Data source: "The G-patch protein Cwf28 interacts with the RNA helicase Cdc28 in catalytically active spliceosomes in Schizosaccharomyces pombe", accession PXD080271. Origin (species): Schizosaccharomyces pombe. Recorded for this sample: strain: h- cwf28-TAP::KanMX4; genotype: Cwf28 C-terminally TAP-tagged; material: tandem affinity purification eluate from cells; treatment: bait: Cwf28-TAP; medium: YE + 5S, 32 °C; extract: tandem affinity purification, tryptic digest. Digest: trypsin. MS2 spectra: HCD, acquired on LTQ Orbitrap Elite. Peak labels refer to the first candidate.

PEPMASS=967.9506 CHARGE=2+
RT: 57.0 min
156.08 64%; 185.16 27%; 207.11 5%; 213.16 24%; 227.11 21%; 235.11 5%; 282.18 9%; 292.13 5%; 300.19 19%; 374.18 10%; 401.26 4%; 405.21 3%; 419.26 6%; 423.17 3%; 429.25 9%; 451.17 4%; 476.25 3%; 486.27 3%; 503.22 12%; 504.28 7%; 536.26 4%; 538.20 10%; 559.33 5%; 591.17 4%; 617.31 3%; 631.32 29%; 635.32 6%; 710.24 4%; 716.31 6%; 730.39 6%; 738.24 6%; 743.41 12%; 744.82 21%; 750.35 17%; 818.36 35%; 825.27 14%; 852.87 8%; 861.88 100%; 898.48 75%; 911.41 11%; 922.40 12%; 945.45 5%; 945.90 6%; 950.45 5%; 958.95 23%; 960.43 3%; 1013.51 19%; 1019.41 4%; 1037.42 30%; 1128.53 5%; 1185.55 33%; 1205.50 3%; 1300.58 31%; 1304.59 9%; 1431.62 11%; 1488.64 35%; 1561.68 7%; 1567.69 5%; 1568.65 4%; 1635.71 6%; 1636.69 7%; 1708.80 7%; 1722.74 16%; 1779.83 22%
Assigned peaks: 156.08 y1 +H, 227.11 y2 +A, 374.18 y3 +F, 503.22 y4 +E, 631.32 y5 +K, 730.39 y6 +V, 898.48 y8 +PA, 1013.51 y9 +D, 1128.53 y10 +D, 1185.55 y11 +G, 1300.58 y12 +D, 1431.62 y13 +M, 716.31 y13++, 1488.64 y14 +G, 744.82 y14++, 1635.71 y15 +F, 818.36 y15++, 1722.74 y16 +S, 861.88 y16++, 911.41 y17++ +V, 213.16 b2 +LV, 300.19 b3 +S, 504.28 b5 +FG, 635.32 b6 +M, 750.35 b7 +D, 922.40 b9 +GD, 1037.42 b10 +D, 1205.50 b12 +PA, 1304.59 b13 +V, 1708.80 b16 +KEF, 1779.83 b17 +A, 852.87 y16-H2O++, 282.18 b3-H2O, 429.25 b4-H2O, 486.27 b5-H2O, 617.31 b6-H2O, 1019.41 b10-H2O, 185.16 a2, 958.95 prec-H2O++, 207.11 internal SF-CO, 235.11 internal SF, 292.13 internal SFG, 405.21 internal KEF, 423.17 internal SFGM, 451.17 internal FGMD
Matches:
1. LVSFGMDGDDPAVKEFAH [0.99]
Modified residues: none | Elemental formula: C86H127N21O28S | Explained intensity: 88% | Bond coverage: 16 of 17 | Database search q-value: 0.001 | Protein's organism: Schizosaccharomyces pombe | Termini: one end was not made by the enzyme | Stretches of unproven order: P11-A12